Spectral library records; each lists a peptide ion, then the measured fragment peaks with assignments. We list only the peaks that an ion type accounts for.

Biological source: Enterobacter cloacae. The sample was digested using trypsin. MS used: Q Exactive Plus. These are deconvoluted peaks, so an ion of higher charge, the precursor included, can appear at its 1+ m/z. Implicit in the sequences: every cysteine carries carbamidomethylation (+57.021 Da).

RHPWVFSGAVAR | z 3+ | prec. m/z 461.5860
110.0720 9 immonium H
112.0875 4 immonium R-NH3
120.0814 61 immonium F
143.1185 3 internal-AV-CO
158.0927 3 y1-NH3
159.0921 9 immonium W
171.1134 3 internal-AV
175.1196 22 y1
216.0984 4 internal-SGA
229.1307 5 y2-NH3
246.1572 6 y2
256.1460 14 internal-PW-CO
266.1764 3 a2
277.1417 7 b2-NH3
284.1401 21 internal-PW
294.1681 39 b2
315.1661 3 internal-SGAV
345.2260 12 y3
383.2085 4 internal-PWV
391.2209 4 b3
416.2637 8 y4
473.2850 42 y5
549.3062 97 a4
560.3174 78 y6
577.3012 100 b4
648.3753 40 a5
676.3706 53 b5
689.3734 4 y7-H2O
690.3624 4 y7-NH3
707.3860 85 y7
795.4440 5 a6
806.4547 25 y8
823.4445 6 b6
992.5396 3 y9
Confidence: 0.99

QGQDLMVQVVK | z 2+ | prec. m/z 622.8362
86.0972 100 immonium L/I
101.0717 45 a1
129.1028 38 y1-H2O
130.0867 26 y1-NH3
147.1133 59 y1
168.0769 10 b2-H2O
169.0614 11 b2-NH3
186.0877 17 b2
200.1395 10 internal-VQ-CO
228.1349 16 internal-VQ
246.1814 24 y2
297.1200 30 b3-NH3
345.2509 16 y3
359.1750 14 internal-MVQ
412.1471 56 b4-NH3
458.2444 11 internal-MVQV
473.3108 20 y4
525.2308 20 b5-NH3
572.3781 37 y5
655.2814 23 b6-H2O
703.4182 50 y6
754.3536 12 b7-H2O
816.5014 24 y7
882.4157 25 b8-H2O
1116.6034 13 y10
Confidence: 0.99

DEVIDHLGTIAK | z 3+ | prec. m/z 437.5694
102.0555 15 immonium E
110.0718 100 immonium H
129.1025 44 y1-H2O
130.0870 25 y1-NH3
143.1181 31 internal-LG-CO
147.1130 41 y1
171.1137 11 internal-LG
187.1447 12 internal-TI-CO
201.1244 11 y2-NH3
215.1398 7 internal-TI
217.0822 80 a2
218.1507 28 y2
229.1179 6 internal-EV
245.0767 43 b2
251.1517 14 internal-HL
253.0948 12 internal-DH
331.2342 8 y3
489.3022 16 y5
533.8160 8 y10(2+)
602.3911 15 y6
739.4479 38 y7
854.4715 59 y8
967.5534 31 y9
Confidence: 0.99